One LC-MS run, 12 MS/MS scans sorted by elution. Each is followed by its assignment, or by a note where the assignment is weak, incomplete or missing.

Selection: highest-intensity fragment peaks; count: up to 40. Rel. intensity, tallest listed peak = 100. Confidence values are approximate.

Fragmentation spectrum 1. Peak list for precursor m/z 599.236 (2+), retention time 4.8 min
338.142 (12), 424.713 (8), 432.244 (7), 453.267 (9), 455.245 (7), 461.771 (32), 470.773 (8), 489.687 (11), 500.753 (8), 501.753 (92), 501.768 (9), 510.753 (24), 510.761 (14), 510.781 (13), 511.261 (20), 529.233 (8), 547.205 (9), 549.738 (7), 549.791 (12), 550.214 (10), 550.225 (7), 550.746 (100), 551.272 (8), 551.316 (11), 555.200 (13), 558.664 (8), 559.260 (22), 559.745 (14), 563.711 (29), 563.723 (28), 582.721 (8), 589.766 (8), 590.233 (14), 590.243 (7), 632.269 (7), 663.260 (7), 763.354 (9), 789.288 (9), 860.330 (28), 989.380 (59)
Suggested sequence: AHEAQDAGY(ph)R
Reliability: 90%
PTMs: phosphorylation on Y9
Elemental formula: C46H69N16O20P
Explained intensity: 23%
Marked peaks:
338.142	b3
555.200	y9-NH3++
563.723	y9++
590.233	precursor-H2O++
789.288	y6
860.330	y7
989.380	y8

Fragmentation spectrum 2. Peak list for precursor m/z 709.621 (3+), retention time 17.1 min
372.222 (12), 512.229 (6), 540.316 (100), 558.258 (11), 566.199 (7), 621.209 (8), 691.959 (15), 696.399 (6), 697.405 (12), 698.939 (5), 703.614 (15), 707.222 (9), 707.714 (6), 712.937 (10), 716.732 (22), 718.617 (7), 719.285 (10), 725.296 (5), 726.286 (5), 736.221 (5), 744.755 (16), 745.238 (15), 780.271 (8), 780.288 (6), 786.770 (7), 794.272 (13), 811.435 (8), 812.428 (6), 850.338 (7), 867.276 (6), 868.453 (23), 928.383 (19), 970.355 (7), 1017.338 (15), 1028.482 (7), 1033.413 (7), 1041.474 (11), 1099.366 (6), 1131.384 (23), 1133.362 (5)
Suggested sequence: QGSEHTY(ph)ESC(cam)GDGVPAPQK
Reliability: 80%
Close rivals: another sequence or form 20%
Marked peaks:
372.222	y3
540.316	y5
558.258	y11++
621.209	b10-H2O++
696.399	y7
703.614	precursor-H2O+++
707.222	b12-H2O++
707.714	b12-NH3++
736.221	b13-NH3++
744.755	b13++
794.272	b14++
811.435	y8
868.453	y9
1028.482	y10
1099.366	b9

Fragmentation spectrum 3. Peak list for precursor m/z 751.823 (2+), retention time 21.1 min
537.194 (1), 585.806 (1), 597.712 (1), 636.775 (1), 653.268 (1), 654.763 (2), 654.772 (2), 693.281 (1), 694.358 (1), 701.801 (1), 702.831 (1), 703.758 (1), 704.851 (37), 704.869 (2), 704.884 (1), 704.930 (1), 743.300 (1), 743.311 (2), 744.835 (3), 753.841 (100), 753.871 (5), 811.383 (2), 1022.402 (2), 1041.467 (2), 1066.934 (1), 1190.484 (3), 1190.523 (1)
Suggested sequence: TPNPANQY(ph)QFDK
Reliability: 60%
Close rivals: another sequence or form 40%
Marked peaks:
702.831	precursor-H3PO4++
743.311	precursor-NH3++
1022.402	y7
1190.484	y9

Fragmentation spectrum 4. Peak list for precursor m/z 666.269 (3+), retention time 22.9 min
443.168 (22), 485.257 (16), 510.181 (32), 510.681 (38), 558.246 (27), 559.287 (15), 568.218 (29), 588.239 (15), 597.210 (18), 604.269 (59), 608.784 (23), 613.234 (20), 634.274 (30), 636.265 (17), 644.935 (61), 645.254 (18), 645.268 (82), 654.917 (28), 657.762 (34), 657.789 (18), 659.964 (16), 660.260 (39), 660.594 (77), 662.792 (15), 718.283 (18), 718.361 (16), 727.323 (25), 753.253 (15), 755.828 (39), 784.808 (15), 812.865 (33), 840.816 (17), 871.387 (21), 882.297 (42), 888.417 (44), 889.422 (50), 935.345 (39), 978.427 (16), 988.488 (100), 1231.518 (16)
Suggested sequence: KGDQC(cam)EFLHEY(ph)DM(ox)TK
Reliability: 90%
PTMs: carbamidomethylation on C5, phosphorylation on Y11 and oxidation on M13
Elemental formula: C81H122N21O32PS2
Explained intensity: 35%
Protein's organism: Homo sapiens
Marked peaks:
510.181	y7++
510.681	y7++ isotope
558.246	b9++
644.935	precursor-CH4SO+++
645.268	precursor-CH4SO+++ isotope
660.260	precursor-H2O+++
660.594	precursor-NH3+++
718.283	b6
753.253	y5
882.297	y6
978.427	b8

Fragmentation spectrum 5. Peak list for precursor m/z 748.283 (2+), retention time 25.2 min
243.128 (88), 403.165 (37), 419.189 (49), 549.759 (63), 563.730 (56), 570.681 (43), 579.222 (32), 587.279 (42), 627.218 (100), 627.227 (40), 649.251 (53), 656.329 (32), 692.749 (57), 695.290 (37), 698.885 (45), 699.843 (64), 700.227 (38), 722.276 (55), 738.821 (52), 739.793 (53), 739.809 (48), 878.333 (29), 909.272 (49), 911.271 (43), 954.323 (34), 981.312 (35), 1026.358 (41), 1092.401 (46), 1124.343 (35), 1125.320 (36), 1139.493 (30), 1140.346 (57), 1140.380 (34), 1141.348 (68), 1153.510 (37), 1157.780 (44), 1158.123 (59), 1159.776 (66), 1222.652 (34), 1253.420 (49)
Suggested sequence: IELC(cam)AY(ph)SC(cam)EDR
Reliability: 90%
Close rivals: IELC(cam)AYS(ph)C(cam)EDR 5%
Positional isomers that this scan does not fully resolve.
PTMs: carbamidomethylation on C4, phosphorylation on Y6 and carbamidomethylation on C8
Elemental formula: C57H91N16O25PS2
Explained intensity: 28%
Protein's organism: Homo sapiens
Marked peaks for the leading candidate:
403.165	ELC(cam) internal
419.189	y3
570.681	y8++
579.222	y4
587.279	b5
627.218	y9++
909.272	y6
1140.346	y8
1141.348	y8 isotope
1253.420	y9

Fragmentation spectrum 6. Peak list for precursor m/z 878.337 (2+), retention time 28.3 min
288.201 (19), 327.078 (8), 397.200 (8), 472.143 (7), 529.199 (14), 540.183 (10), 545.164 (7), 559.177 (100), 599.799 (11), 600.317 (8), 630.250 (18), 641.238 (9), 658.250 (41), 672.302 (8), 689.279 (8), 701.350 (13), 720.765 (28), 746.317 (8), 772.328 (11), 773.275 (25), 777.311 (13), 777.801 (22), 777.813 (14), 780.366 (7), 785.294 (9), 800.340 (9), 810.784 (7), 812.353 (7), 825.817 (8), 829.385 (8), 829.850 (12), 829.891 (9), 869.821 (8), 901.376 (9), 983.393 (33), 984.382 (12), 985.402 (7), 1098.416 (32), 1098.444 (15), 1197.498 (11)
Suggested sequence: DSLY(ph)VDGDC(cam)TM(ox)DIR
Reliability: 90%
PTMs: phosphorylation on Y4, carbamidomethylation on C9 and oxidation on M11
Elemental formula: C67H107N18O31PS2
Explained intensity: 55%
Protein's organism: Homo sapiens
Marked peaks:
288.201	y2
559.177	b4
630.250	a5
658.250	b5
720.765	y11++
773.275	b6
777.311	y12++
777.813	y12++ isotope
869.821	precursor-NH3++
983.393	y8
1098.416	y9
1197.498	y10

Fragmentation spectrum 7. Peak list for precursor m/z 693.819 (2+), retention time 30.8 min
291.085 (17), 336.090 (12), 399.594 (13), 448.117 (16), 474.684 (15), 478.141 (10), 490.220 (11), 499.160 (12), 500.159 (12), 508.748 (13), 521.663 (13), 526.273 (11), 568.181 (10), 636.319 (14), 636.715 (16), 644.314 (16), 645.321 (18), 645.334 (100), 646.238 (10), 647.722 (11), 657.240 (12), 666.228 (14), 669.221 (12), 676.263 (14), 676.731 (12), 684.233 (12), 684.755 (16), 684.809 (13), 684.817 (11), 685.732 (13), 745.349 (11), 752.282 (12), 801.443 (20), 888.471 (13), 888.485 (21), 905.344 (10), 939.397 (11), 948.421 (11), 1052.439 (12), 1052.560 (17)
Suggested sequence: SPAY(ph)SVSTIEPR
Reliability: 35%
Close rivals: S(ph)PAYSVSTIEPR 25%; another sequence or form 40%
Positional isomers that this scan does not fully resolve.
Marked peaks for the leading candidate:
499.160	b4
568.181	b5-H2O
684.817	precursor-H2O++
801.443	y7
888.485	y8

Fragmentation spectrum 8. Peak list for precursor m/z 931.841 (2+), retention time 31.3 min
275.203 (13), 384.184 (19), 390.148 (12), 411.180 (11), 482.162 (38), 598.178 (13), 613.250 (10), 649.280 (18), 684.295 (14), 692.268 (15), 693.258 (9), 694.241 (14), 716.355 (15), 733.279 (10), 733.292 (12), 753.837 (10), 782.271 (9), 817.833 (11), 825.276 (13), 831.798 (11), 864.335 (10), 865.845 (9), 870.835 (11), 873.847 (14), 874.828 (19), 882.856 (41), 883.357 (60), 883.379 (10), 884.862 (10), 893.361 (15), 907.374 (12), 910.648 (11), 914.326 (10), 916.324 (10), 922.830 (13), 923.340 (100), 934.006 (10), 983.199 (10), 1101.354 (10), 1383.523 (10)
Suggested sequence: NSVT(ph)PDMMEEMY(ph)KK
Reliability: 60%
Close rivals: NS(ph)VTPDMMEEMY(ph)KK 35%
Positional isomers that this scan does not fully resolve.
Protein's organism: Homo sapiens
Marked peaks for the leading candidate:
275.203	y2
384.184	b4-H3PO4
482.162	b4
649.280	y4
694.241	b6
825.276	b7
874.828	y13++
882.856	precursor-H3PO4++
883.357	precursor-H3PO4++ isotope
907.374	y6
922.830	precursor-H2O++
923.340	precursor-NH3++

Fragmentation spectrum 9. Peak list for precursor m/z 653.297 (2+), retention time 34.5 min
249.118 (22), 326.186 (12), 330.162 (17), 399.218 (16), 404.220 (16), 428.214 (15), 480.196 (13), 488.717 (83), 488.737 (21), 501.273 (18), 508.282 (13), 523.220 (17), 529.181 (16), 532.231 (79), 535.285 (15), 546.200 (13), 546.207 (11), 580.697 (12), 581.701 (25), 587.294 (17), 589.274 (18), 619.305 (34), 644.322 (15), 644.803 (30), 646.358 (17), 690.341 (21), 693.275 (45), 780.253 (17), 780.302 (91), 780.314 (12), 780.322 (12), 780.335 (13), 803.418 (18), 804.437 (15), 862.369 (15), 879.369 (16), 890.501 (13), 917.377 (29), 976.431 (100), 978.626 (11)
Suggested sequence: ELSPVSFQY(ph)R
Reliability: 99%
PTMs: phosphorylation on Y9
Elemental formula: C56H85N14O20P
Explained intensity: 50%
Protein's organism: Homo sapiens
Marked peaks:
330.162	b3
480.196	y7-NH3++
488.717	y7++
508.282	b5-H2O
523.220	y8-H2O++
529.181	y3-NH3
532.231	y8++
546.207	y3
693.275	y4
780.302	y5
879.369	y6
976.431	y7

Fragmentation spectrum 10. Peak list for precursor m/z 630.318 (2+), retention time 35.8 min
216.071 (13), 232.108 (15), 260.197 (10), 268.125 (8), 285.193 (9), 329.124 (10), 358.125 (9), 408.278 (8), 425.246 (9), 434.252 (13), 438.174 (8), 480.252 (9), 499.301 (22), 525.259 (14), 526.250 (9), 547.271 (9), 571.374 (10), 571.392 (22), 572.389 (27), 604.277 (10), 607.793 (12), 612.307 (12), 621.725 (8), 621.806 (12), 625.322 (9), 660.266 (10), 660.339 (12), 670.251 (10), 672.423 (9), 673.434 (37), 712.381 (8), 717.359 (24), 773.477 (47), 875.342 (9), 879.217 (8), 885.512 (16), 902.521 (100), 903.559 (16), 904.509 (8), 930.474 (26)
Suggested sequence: ETVNVITLY(ph)K
Reliability: 85%
Close rivals: another sequence or form 15%
PTMs: phosphorylation on Y9
Elemental formula: C54H91N12O20P
Explained intensity: 15%
Protein's organism: Homo sapiens
Marked peaks:
525.259	b5-H2O
526.250	b5-NH3
604.277	y4
621.806	precursor-NH3++
717.359	y5
930.474	y7

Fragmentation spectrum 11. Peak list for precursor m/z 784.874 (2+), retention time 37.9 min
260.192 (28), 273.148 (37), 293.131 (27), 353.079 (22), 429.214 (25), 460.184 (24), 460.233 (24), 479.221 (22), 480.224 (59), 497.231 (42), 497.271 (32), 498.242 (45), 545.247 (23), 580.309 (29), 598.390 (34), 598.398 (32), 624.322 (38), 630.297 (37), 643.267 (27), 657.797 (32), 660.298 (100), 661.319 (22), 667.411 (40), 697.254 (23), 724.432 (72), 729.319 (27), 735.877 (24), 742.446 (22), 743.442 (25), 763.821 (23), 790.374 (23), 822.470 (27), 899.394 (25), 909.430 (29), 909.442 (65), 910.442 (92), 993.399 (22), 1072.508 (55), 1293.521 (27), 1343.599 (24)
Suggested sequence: (pyro)-QISGQYSGS(ph)PQLLK
Reliability: 95%
Close rivals: (pyro)-QISGQYS(ph)GSPQLLK 5%
Positional isomers that this scan does not fully resolve.
PTMs: cyclisation to pyroglutamate on the N-terminus and phosphorylation on S9
Elemental formula: C66H106N17O25P
Explained intensity: 40%
Protein's organism: Homo sapiens
Marked peaks for the leading candidate:
260.192	y2
479.221	b5-H2O
497.231	b5
580.309	y11-H3PO4++
598.390	y5
643.267	b6-NH3
660.298	b6
667.411	y6-H3PO4
724.432	y7-H3PO4
729.319	b7-H2O
735.877	precursor-H3PO4++
909.442	y8
1072.508	y9

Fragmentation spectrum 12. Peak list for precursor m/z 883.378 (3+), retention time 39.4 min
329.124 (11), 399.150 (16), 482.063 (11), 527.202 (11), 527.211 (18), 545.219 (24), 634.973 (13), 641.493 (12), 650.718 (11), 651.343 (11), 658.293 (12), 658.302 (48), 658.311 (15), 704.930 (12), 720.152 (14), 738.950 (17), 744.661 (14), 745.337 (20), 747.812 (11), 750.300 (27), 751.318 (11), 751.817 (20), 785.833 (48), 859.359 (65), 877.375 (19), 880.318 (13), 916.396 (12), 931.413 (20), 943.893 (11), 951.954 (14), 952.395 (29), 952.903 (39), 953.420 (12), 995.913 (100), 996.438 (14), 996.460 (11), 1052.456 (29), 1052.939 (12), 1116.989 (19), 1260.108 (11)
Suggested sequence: ESEAQISWFAPEDHGY(ph)GTEVSTK
Reliability: 90%
PTMs: phosphorylation on Y16
Elemental formula: C113H163N28O44P
Explained intensity: 56%
Protein's organism: Homo sapiens
Marked peaks:
399.150	b4-H2O
527.211	b5-H2O
545.219	b5
658.302	b6
745.337	b7
750.300	y13++
859.359	y15++
877.375	precursor-H2O+++
931.413	b8
943.893	y16-NH3++
952.395	y16++
952.903	y16++ isotope
995.913	y17++
1052.456	y18++

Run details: This sample is of Homo sapiens origin. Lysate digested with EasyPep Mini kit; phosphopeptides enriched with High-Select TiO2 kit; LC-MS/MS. The sample: strain: HEK293T; material: cell lysate; extract: TiO2 phosphopeptide enrichment. The digesting enzyme was trypsin.